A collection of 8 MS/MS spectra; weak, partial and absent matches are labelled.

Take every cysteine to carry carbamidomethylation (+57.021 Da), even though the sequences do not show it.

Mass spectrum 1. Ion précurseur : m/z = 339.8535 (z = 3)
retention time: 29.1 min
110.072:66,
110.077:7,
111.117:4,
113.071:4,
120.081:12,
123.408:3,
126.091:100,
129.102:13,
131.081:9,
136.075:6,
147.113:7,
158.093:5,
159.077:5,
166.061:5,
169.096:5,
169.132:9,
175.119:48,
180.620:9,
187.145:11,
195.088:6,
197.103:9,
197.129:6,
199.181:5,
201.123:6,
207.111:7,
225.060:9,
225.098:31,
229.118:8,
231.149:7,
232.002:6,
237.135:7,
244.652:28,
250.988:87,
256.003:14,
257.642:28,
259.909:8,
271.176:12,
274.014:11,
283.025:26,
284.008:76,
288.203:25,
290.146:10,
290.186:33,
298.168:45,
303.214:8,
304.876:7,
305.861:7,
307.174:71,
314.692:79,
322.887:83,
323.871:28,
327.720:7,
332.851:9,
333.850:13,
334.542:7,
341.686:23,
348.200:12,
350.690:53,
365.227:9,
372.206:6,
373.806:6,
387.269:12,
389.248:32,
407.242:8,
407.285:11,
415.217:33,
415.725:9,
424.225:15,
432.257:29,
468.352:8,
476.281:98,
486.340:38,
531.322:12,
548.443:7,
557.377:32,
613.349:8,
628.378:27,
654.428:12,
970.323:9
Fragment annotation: 175.12 y(1)+ | 288.20 y(2)+ | 389.25 y(3)+ | 476.28 y(4)+ | 307.17 y(5)++ | 350.69 y(6)++ | 424.23 y(7)++ | 158.09 y(1)-NH3+ | 271.18 y(2)-NH3+ | 298.17 y(5)-H2O++ | 341.69 y(6)-H2O++ | 415.22 y(7)-H2O++ | 290.19 a(2)+ | 333.85 p-H2O+++ | 110.07 imm. H | 120.08 imm. F
Candidate sequences:
1. [Acetyl]-KFSHSTLR: probable
Formula: C45H72N14O13 | Monoisotopic mass: 1016.5403 Da | Bond coverage: 7 of 7 | Residues the ladder does not order: none

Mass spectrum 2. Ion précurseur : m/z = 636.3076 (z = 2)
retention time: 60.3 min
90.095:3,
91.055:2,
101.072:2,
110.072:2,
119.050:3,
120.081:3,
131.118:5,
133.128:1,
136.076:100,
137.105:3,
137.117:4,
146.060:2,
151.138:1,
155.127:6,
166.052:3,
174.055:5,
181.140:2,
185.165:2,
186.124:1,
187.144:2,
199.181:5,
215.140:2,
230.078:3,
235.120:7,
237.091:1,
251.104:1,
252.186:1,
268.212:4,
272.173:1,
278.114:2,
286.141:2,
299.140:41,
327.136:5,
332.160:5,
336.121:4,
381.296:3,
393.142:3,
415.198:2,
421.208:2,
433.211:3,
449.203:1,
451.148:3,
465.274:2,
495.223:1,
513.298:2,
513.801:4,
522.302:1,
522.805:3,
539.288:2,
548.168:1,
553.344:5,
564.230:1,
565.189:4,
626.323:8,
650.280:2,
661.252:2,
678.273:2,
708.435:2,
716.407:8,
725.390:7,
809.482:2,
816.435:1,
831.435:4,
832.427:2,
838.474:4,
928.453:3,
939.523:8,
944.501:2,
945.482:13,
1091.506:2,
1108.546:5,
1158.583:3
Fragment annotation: 272.17 y(2)+ | 816.44 y(7)+ | 945.48 y(8)+ | 1108.55 y(9)+ | 327.14 b(2)+ | 928.45 y(8)-NH3+ | 1091.51 y(9)-NH3+ | 299.14 a(2)+ | 136.08 imm. Y
Candidate sequences:
1. YYQ[Deamidated]TCGLLPR: probable
Formula: C57H86N14O17S | Monoisotopic mass: 1270.6016 Da | Bond coverage: 4 of 9 | Residues the ladder does not order: T4-L8, P9-R10

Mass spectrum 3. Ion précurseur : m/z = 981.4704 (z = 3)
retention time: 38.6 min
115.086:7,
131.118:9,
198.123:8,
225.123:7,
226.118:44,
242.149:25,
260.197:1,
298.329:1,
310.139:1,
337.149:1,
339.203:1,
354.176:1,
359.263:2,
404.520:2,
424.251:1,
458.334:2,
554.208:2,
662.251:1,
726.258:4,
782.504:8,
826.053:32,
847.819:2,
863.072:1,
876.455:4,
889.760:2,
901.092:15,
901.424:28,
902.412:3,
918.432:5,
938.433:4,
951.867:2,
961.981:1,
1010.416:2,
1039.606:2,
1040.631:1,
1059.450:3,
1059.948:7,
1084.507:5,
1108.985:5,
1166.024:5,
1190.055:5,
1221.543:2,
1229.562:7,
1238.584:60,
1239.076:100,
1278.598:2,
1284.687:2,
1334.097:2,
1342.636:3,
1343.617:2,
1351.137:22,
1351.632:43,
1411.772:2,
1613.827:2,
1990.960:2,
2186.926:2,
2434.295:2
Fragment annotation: 260.20 y(2)+ | 359.26 y(3)+ | 458.33 y(4)+ | 782.50 y(7)+ | 1039.61 y(9)+ | 1411.77 y(12)+ | 1613.83 y(14)+ | 961.98 y(17)++ | 1190.06 y(21)++ | 1238.58 y(22)++ | 1351.14 y(24)++ | 901.09 y(24)+++ | 242.15 b(2)+ | 339.20 b(3)+ | 1229.56 y(22)-H2O++ | 1342.64 y(24)-NH3++ | 225.12 b(2)-NH3+ | 310.14 int. PPD | 354.18 int. QPQ | 554.21 int. PPDED | 901.42 y(24)+++ 13C | 1239.08 y(22)++ 13C | 1351.63 y(24)++ 13C
Candidate sequences:
1. IQPQPPDEDGDHSDKEDEQPQVVVLK: probable
Formula: C125H196N34O48 | Monoisotopic mass: 2941.3941 Da | Bond coverage: 12 of 25 | Residues the ladder does not order: I1-Q2, P6-D9, G10-H12, S13-D14, K15-D17, E18-Q19, P20-V22, L25-K26

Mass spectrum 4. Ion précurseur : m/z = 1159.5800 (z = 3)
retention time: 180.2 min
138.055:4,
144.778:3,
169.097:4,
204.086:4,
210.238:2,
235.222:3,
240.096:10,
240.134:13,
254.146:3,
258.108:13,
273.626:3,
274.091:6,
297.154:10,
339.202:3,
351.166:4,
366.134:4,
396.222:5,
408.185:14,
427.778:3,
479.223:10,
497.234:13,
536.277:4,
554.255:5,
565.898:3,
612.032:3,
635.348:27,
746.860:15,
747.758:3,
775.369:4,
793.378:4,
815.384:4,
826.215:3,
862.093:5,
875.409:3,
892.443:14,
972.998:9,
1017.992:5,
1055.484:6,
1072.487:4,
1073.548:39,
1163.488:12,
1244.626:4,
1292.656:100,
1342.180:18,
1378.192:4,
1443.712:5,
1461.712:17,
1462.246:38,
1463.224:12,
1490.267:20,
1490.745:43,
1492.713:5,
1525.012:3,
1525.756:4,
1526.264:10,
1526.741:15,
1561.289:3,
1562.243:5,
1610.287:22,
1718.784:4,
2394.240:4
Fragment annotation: 1055.48 y(9)+ | 1292.66 y(26)++ | 1342.18 y(27)++ | 1490.27 y(31)++ | 1525.76 y(32)++ | 1561.29 y(33)++ | 1073.55 y(34)+++ | 258.11 b(2)+ | 497.23 b(5)+ | 554.26 b(6)+ | 793.38 b(9)+ | 892.44 b(10)+ | 1490.75 b(18)+ | 240.10 b(2)-H2O+ | 408.19 b(4)-H2O+ | 479.22 b(5)-H2O+ | 775.37 b(9)-H2O+ | 875.41 b(10)-NH3+ | 169.10 int. PA | 240.13 int. PAA | 297.15 int. QPA | 339.20 int. PAAV | 1526.26 y(32)++ 13C
Candidate sequences:
1. EQPAAGPAAVPGGGSATAVRPPVPAVDFGNAQEAYR picked at isotope +1: probable
Formula: C152H235N45O49 | Monoisotopic mass: 3474.7280 Da | Bond coverage: 9 of 35 | Residues the ladder does not order: E1-Q2, P7-A9, P11-A18, V19-D27, F28-R36

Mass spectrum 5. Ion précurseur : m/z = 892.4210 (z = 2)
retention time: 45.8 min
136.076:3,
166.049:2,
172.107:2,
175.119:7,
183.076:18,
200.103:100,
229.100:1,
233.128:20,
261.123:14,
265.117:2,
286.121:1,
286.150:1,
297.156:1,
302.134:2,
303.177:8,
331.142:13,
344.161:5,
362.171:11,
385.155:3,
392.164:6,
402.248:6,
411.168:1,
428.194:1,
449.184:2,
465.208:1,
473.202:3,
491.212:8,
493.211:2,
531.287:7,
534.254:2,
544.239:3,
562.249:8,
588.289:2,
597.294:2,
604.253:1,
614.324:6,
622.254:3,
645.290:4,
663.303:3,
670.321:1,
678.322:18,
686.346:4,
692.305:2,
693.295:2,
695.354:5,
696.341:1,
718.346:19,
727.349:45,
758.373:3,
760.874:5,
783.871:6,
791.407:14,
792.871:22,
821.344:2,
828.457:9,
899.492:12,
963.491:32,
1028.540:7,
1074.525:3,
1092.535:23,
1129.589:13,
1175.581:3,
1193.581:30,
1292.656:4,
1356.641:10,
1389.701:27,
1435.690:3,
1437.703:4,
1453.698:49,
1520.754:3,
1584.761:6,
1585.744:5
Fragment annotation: 175.12 y(1)+ | 303.18 y(2)+ | 402.25 y(3)+ | 531.29 y(4)+ | 678.32 y(5)+ | 791.41 y(6)+ | 963.49 y(8)+ | 1092.54 y(9)+ | 1193.58 y(10)+ | 597.29 y(10)++ | 1356.64 y(11)+ | 1453.70 y(12)+ | 727.35 y(12)++ | 792.87 y(13)++ | 200.10 b(2)+ | 331.14 b(3)+ | 428.19 b(4)+ | 692.31 b(6)+ | 821.34 b(7)+ | 286.15 y(2)-NH3+ | 614.32 y(5)-CH4SO+ | 828.46 y(7)-CH4SO+ | 899.49 y(8)-CH4SO+ | 1028.54 y(9)-CH4SO+ | 1074.53 y(9)-H2O+ | 1129.59 y(10)-CH4SO+ | 1175.58 y(10)-H2O+ | 588.29 y(10)-H2O++ | 1389.70 y(12)-CH4SO+ | 1435.69 y(12)-H2O+ | 695.35 y(12)-CH4SO++ | 718.35 y(12)-H2O++ | 760.87 y(13)-CH4SO++ | 783.87 y(13)-H2O++ | 183.08 b(2)-NH3+ | 411.17 b(4)-NH3+ | 172.11 a(2)+ | 229.10 int. MP | 233.13 int. PY-CO | 261.12 int. PY | 265.12 int. YT | 302.13 int. TEA | 344.16 int. PYT-H2O | 362.17 int. PYT | 392.16 int. MPY | 491.21 int. PYTE | 493.21 int. MPYT | 562.25 int. PYTEA | 136.08 imm. Y
Candidate sequences:
1. AQMPYTEATIM[Oxidation]EVQR: confident
Formula: C75H122N20O26S2 | Monoisotopic mass: 1782.8281 Da | Bond coverage: 12 of 14 | Residues the ladder does not order: A1-Q2, A8-T9

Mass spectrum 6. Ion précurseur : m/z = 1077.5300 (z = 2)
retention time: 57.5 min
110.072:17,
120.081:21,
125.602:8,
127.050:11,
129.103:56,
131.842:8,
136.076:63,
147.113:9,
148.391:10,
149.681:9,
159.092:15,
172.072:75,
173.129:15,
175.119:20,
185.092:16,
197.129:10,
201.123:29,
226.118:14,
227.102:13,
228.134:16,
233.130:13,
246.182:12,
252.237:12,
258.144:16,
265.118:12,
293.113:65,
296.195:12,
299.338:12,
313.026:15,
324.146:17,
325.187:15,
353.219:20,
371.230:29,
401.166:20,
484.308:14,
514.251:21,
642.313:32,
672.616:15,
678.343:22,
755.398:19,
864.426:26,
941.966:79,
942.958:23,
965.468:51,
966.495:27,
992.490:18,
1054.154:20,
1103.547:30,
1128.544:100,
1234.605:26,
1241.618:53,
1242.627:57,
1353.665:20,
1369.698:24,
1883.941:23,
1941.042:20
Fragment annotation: 147.11 y(1)+ | 678.34 y(6)+ | 864.43 y(7)+ | 965.47 y(8)+ | 1128.54 y(9)+ | 1241.62 y(10)+ | 1369.70 y(11)+ | 941.97 y(16)++ | 172.07 b(2)+ | 129.10 y(1)-H2O+ | 401.17 int. PSSE | 514.25 int. PSSEL | 642.31 int. PSSELQ | 136.08 imm. Y | 159.09 imm. W | 1242.63 y(10)+ 13C
Candidate sequences:
1. GNVPSSELQIYTWMDATLK picked at isotope +1: likely
2. GN[Deamidated]VPSSELQIYTWMDATLK: unlikely
A deamidated peptide is hard to tell from a heavier isotope of the unmodified one.

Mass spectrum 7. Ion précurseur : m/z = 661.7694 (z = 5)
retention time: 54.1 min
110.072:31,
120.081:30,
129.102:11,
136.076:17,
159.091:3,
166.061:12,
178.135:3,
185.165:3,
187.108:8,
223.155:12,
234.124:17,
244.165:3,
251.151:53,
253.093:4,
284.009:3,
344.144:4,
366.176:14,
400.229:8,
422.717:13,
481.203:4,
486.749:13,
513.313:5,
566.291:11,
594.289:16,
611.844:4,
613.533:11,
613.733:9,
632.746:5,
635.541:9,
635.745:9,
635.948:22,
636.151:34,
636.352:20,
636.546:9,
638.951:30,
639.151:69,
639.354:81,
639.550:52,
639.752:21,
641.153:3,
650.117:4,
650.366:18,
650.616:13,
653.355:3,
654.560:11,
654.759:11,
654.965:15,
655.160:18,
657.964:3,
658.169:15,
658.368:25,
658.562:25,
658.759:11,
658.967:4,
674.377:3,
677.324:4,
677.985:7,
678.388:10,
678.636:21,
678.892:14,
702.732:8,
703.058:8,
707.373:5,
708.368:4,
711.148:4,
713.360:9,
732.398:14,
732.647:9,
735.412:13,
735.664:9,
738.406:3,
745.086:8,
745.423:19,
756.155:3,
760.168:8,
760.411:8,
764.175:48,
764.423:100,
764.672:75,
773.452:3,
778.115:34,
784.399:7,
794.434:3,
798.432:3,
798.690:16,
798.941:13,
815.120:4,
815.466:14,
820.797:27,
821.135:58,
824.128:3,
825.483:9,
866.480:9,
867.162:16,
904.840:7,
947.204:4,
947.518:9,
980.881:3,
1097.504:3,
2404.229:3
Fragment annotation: 825.48 y(14)++ | 745.42 y(19)+++ | 821.14 y(21)+++ | 947.52 y(24)+++ | 639.15 y(27)^5 | 251.15 b(2)+ | 366.18 b(3)+ | 594.29 b(5)+ | 707.37 b(6)+ | 422.72 b(7)++ | 486.75 b(8)++ | 129.10 y(1)-H2O+ | 223.16 a(2)+ | 566.29 a(5)+ | 658.17 p-H2O^5 | 658.37 p-NH3^5 | 344.14 int. DVE | 481.20 int. HDVE | 110.07 imm. H | 120.08 imm. F | 639.35 y(27)^5 13C | 639.55 y(27)^5 13C2 | 639.75 y(27)^5 13C3
Candidate sequences:
1. LHDVELHQVAERVEALGQ[Deamidated]FVMKTRRTLK: possible
2. LHDVELHQVAERVEALGQFVMKTRRTLK picked at isotope +1: unlikely

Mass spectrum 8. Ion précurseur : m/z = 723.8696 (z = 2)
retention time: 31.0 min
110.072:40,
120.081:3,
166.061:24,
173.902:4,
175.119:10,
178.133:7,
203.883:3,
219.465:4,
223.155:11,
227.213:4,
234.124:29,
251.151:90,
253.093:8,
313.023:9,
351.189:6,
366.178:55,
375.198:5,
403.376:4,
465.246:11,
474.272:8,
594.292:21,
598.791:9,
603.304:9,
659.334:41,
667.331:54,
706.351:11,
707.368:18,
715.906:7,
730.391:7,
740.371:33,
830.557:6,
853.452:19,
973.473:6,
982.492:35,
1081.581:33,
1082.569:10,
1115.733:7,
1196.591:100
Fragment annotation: 175.12 y(1)+ | 375.20 y(3)+ | 474.27 y(4)+ | 603.30 y(5)+ | 740.37 y(6)+ | 853.45 y(7)+ | 982.49 y(8)+ | 1081.58 y(9)+ | 1196.59 y(10)+ | 598.79 y(10)++ | 667.33 y(11)++ | 251.15 b(2)+ | 366.18 b(3)+ | 465.25 b(4)+ | 594.29 b(5)+ | 707.37 b(6)+ | 973.47 b(8)+ | 223.16 a(2)+ | 253.09 int. HD | 110.07 imm. H
Candidate sequences:
1. LHDVELHQ[Deamidated]VAER: confident
Formula: C62H99N19O21 | Monoisotopic mass: 1445.7263 Da | Bond coverage: 10 of 11 | Residues the ladder does not order: A10-E11

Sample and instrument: The sample is from Homo sapiens. The protease here was trypsin. The fragments were produced by HCD.